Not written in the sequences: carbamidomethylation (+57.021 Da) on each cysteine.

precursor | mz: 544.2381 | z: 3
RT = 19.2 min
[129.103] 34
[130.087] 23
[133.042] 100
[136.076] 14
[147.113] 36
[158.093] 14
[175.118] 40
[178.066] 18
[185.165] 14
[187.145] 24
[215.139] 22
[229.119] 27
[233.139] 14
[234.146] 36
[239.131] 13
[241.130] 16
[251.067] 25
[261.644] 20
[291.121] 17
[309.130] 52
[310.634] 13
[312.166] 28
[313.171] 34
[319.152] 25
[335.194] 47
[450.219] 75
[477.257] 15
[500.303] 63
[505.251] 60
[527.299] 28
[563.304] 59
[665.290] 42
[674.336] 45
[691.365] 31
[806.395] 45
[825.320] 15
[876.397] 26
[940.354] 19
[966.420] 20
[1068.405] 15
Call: GNHPVCCDQIDTSK, 99%
Formula: C64H103N21O25S2; Calculated mass: 1629.6875 Da; Intensity explained: 64%; Bonds covered: 10 of 13; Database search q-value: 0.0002; From protein: DNA, SC012 (AO090012000143, Q2UDK2); Protein positions: 54-67; Measured neutral mass: 1629.692 Da; Order taken from the database: G1-H3, P4-V5
Labelled peaks:
imm. C(cam)	133.042
y4	450.219
b5	505.251
y5	563.304
b3	309.130
y3	335.194
y6-NH3	674.336
y7	806.395
b6	665.290
y1	147.113
y2	234.146
y1-H2O	129.103
y6	691.365
int. ID	229.119
y1-NH3	130.087
y8	966.420
b8	940.354
b3-H2O	291.121
b7	825.320
a5	477.257
b9	1068.405

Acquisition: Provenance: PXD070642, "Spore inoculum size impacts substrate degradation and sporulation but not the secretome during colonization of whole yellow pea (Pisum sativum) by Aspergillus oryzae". Species listed for the study: Lathyrus oleraceus and Aspergillus oryzae RIB40. The sample: material: aqueous extract of colonized pea; time: 7 days; medium: whole yellow pea (solid-state fermentation). Proteolysis: trypsin. Data were collected on Orbitrap Exploris 480.